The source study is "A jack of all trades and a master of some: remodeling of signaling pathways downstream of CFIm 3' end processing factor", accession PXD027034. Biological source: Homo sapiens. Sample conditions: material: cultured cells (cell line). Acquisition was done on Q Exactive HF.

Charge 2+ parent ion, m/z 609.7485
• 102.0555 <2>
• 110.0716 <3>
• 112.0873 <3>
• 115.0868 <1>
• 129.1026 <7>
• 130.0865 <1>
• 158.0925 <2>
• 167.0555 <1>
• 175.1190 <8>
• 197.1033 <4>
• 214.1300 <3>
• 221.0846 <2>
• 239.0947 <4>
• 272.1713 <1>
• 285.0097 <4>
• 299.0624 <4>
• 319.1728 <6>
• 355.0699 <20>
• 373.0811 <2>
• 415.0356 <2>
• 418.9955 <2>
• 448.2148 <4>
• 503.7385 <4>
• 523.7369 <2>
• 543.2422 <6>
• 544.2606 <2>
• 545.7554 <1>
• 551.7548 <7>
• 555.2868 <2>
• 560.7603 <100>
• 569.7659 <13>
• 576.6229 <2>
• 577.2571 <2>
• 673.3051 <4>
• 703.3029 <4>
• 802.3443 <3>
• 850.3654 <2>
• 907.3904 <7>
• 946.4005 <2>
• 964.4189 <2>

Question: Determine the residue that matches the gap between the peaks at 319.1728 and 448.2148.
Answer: It works out to 129.0420, which fits glutamate (E) (residue mass 129.0426).

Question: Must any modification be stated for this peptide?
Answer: Yes, it is modified: phosphorylation on S6.

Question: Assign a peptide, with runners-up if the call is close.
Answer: {"GRGFGS(+79.97)EEGSR": "very high"}

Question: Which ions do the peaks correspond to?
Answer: 560.7603 = prec-H3PO4++; 175.1190 = y1; 907.3904 = y9-H3PO4; 319.1728 = y3; 673.3051 = b7-H3PO4; 448.2148 = y4; 197.1033 = b2-NH3; 703.3029 = y7-H3PO4; 802.3443 = b8-H3PO4; 214.1300 = b2; 112.0873 = immonium R-NH3; 850.3654 = y8-H3PO4; 158.0925 = y1-NH3; 577.2571 = y5; 946.4005 = b10-H3PO4; 544.2606 = b6-H3PO4; 102.0555 = immonium E

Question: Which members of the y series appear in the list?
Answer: y1, y3, y4 and y5.